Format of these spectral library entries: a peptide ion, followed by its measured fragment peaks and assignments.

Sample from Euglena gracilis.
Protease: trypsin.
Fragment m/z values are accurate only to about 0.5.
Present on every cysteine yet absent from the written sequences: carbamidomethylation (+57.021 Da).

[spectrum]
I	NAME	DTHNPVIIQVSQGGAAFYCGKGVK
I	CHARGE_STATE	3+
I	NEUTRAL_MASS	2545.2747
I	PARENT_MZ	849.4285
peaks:
1. 233.14 / 454
2. 354.11 / 448 = b3
3. 354.13 / 428
4. 382.09 / 410
5. 437.19 / 359
6. 440.07 / 338
7. 455.14 / 439
8. 468.15 / 367
9. 468.16 / 830 = b4
10. 480.72 / 338
11. 488.73 / 381
12. 493.69 / 420
13. 499.26 / 426
14. 501.15 / 334
15. 559.27 / 524 = b10 2+
16. 559.78 / 395
17. 565.20 / 444 = b5
18. 579.28 / 415
19. 650.29 / 340
20. 651.82 / 347
21. 658.30 / 420
22. 658.78 / 404
23. 664.28 / 800 = b6
24. 664.29 / 457
25. 665.29 / 548
26. 704.32 / 344
27. 711.78 / 423
28. 759.88 / 361 = b15 2+
29. 763.86 / 378
30. 773.29 / 485
31. 777.36 / 425
32. 777.37 / 908 = b7
33. 777.71 / 581
34. 778.06 / 629
35. 778.36 / 352
36. 778.38 / 685
37. 782.44 / 387
38. 812.08 / 503
39. 823.39 / 434
40. 825.18 / 376
41. 832.44 / 393
42. 832.72 / 333
43. 844.75 / 425
44. 851.44 / 621
45. 852.01 / 388
46. 865.30 / 476
47. 885.94 / 805 = y17 2+
48. 890.46 / 999 = b8
49. 936.79 / 437
50. 958.47 / 550 = y8
51. 992.98 / 377
52. 1040.04 / 610 = y20 2+
53. 1040.05 / 388
54. 1041.04 / 635
55. 1041.05 / 615
56. 1041.54 / 463
57. 1051.63 / 474
58. 1056.56 / 352
59. 1075.08 / 338
60. 1096.56 / 376
61. 1097.58 / 335
62. 1151.56 / 363 = b22 2+
63. 1152.66 / 395
64. 1303.03 / 565
Estimated probability: 0.99